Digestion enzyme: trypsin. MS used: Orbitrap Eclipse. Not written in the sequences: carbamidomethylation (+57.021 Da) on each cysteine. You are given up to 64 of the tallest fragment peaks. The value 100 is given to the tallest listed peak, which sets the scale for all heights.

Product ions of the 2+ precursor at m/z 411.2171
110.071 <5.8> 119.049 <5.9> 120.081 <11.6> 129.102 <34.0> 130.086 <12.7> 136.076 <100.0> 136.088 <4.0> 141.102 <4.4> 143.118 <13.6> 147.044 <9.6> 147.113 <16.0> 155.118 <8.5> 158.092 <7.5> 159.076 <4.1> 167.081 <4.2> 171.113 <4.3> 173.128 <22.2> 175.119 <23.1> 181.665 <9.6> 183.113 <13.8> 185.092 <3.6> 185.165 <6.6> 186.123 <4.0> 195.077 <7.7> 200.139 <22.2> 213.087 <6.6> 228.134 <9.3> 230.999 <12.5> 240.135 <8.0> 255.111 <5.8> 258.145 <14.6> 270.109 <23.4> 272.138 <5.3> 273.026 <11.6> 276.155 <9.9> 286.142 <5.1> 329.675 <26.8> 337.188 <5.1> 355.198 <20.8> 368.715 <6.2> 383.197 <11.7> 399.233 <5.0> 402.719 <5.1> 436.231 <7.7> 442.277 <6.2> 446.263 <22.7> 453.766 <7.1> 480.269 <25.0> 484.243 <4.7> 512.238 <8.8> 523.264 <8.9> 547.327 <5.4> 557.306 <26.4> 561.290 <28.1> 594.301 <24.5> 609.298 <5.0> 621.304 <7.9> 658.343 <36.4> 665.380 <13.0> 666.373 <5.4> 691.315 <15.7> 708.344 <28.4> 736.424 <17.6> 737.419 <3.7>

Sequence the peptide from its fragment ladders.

From precursor m/z 411.2171 and charge 2+, the neutral mass comes to 820.420 Da.

Reading the y ions from the C-terminus, with water plus a proton (19.018) as the start:
y1 175.119: +156.101 = R
y3 436.231: +261.112 = tentatively F + N, order unknown
y4 523.264: +87.033 = S
y5 594.301: +71.037 = A
y6 708.344: +114.043 = N
From: last y ion; to: whole peptide (MH+); difference: 113.08 = L/I

So far the sequence reads LNAS<261.112>R, with masses in place of the unread parts. L = Leu or Ile.

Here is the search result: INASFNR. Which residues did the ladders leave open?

The gap of 261.112 is FN, calculated 261.111.
The peptide's calculated mass is 820.419 Da.

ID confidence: 99%
Explained peaks: 708.34 [y6] | 594.30 [y5] | 175.12 [y1] | 200.14 [a2] | 691.32 [y6-NH3] | 120.08 [imm. F] | 228.13 [b2] | 523.26 [y4] | 436.23 [y3] | 158.09 [y1-NH3] | 272.14 [y2-NH3]